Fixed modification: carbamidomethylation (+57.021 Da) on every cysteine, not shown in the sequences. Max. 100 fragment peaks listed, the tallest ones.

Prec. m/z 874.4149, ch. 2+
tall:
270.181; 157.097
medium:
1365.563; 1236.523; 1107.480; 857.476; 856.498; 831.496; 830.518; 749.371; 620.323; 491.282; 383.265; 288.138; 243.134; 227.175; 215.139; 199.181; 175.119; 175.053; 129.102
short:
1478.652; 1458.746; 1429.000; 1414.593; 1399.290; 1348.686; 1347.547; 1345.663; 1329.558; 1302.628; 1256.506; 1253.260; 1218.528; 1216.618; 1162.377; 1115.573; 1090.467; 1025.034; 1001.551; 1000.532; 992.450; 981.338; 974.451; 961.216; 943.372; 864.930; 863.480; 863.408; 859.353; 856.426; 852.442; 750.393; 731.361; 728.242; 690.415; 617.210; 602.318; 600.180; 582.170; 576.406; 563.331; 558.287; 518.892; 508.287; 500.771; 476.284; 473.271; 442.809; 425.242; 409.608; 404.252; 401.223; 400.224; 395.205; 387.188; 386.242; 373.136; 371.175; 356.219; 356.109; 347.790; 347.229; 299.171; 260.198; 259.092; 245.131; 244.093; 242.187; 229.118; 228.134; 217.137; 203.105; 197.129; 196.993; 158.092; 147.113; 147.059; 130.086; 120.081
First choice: [Carbamyl]-LLLEEDENEESGSIK (confidence 0.99)
Modifications: carbamylation on the N-terminus
Chemical formula: C72H118N18O32
Theoretical neutral mass: 1746.8160 Da
Precursor mass error: -0.4 ppm
Bonds covered: 14 of 14
From protein: DnaJ homolog subfamily C member 13 (DNAJC13, O75165)
Residues: 834-848
Taxon: Homo sapiens
Order not fixed by the main ion series: none
Annotation:
a1: 129.102
y1-NH3: 130.086
y1: 147.113
b1: 157.097
int. LL-CO: 199.181
int. LE-CO: 215.139
int. LL: 227.175
a2: 242.187
int. LE: 243.134
int. EN: 244.093
int. EE: 259.092
y2: 260.198
b2: 270.181
y3: 347.229
int. LLE: 356.219
int. ENE: 373.136
b3: 383.265
y4-H2O: 386.242
y4: 404.252
y5-H2O: 473.271
y5: 491.282
y6-H2O: 602.318
y6: 620.323
y7-H2O: 731.361
y7: 749.371
y8: 863.408
y9-H2O: 974.451
y9: 992.450
y10: 1107.480
y11: 1236.523
y12-H2O: 1347.547
y12: 1365.563
y13: 1478.652

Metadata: The sample derives from Homo sapiens. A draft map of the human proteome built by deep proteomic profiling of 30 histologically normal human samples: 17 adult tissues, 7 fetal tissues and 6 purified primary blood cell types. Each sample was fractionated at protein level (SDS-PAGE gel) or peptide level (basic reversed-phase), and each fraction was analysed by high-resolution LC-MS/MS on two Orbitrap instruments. Protease used: trypsin. Note that fragmentation was by HCD.